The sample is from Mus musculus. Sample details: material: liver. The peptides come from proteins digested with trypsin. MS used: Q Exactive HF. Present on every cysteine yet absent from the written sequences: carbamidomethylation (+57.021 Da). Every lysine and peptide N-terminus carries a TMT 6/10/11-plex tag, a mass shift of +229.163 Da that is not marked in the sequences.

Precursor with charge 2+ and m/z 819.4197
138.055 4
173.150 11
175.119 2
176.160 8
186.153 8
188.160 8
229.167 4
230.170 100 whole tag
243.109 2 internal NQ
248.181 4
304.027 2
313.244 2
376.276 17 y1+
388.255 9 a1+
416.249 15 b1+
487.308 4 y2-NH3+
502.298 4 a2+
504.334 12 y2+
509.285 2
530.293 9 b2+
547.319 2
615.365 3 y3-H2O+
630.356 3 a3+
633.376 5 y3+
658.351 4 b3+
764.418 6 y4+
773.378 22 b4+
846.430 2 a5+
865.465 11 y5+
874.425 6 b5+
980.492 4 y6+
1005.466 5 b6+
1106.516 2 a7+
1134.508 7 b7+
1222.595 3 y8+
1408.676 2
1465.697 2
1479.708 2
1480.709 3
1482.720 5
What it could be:
- WNQDTMEQK, 99%
PTMs: only the fixed ones
Monoisotopic mass: 1636.8285 Da
Error: -2.2 ppm
Matched intensity: 78%
Backbone bonds with an ion: 8 of 8
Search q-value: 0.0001
Taxon: Mus musculus
Stretches of unproven order: none